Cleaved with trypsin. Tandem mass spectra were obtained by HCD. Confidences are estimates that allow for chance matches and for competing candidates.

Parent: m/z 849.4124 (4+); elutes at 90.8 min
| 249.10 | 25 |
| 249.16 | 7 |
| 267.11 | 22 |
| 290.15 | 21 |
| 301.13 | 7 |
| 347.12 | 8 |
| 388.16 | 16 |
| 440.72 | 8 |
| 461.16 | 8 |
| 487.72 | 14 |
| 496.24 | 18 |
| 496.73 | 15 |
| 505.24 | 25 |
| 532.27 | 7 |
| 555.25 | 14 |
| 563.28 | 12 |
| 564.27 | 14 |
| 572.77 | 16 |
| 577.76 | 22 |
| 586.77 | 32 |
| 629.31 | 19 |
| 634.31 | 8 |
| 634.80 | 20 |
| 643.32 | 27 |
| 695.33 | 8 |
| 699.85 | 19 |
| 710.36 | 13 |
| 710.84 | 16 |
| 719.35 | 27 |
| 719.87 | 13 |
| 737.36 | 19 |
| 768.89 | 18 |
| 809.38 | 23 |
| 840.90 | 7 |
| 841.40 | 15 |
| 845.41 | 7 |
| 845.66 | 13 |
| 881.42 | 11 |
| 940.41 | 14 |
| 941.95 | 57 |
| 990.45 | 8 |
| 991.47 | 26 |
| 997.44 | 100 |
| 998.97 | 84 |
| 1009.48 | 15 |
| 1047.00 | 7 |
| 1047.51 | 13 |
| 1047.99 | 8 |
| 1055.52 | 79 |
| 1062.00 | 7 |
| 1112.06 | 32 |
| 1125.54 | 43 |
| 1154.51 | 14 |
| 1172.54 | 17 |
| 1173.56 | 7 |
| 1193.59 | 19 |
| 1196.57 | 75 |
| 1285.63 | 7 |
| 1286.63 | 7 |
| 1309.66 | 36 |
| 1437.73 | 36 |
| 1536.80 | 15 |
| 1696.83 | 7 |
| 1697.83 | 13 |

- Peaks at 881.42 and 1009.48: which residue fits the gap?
  A gap of 128.06 fits glutamine (Q), residue mass 128.06.

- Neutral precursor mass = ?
  The value is 3393.620 Da, the product of (m/z − 1.00728) and 4.

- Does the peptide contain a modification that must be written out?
  Yes. Modification(s): carbamidomethylation on C15.

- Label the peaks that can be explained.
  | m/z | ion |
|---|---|
| 290.15 | y2+ |
| 532.27 | y4+ |
| 695.33 | y5+ |
| 809.38 | y6+ |
| 940.41 | y7+ |
| 997.44 | y8+ |
| 1125.54 | y9+ |
| 563.28 | y9++ |
| 1196.57 | y10+ |
| 1309.66 | y11+ |
| 1437.73 | y12+ |
| 719.35 | y12++ |
| 1536.80 | y13+ |
| 768.89 | y13++ |
| 1696.83 | y14+ |
| 941.95 | y15++ |
| 998.97 | y16++ |
| 1055.52 | y17++ |
| 1112.06 | y18++ |
| 1193.59 | y19++ |
| 267.11 | b2+ |
| 737.36 | b6+ |
| 881.42 | b8+ |
| 1009.48 | b9+ |
| 505.24 | b9++ |
| 1172.54 | b10+ |
| 586.77 | b10++ |
| 1285.63 | b11+ |
| 643.32 | b11++ |
| 699.85 | b12++ |
| 710.36 | y12-H2O++ |
| 710.84 | y12-NH3++ |
| 990.45 | y16-NH3++ |
| 1047.00 | y17-NH3++ |
| 249.10 | b2-H2O+ |
| 991.47 | b9-H2O+ |
| 496.24 | b9-H2O++ |
| 496.73 | b9-NH3++ |
| 1154.51 | b10-H2O+ |
| 577.76 | b10-H2O++ |
| 634.31 | b11-H2O++ |
| 634.80 | b11-NH3++ |
| 840.90 | b14-H2O++ |
| 841.40 | b14-NH3++ |
| 1697.83 | p++ |
| 301.13 | int NW |
| 347.12 | int WC(+57.02) |
| 388.16 | int C(+57.02)VQ |
| 461.16 | int NWC(+57.02) |
| 1047.51 | y17-NH3++ isotope |
| 1286.63 | b11+ isotope |

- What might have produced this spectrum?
  1) EHKDNIGSQYLLNWC(+57.02)VQIAKGMNYLEDR | 99%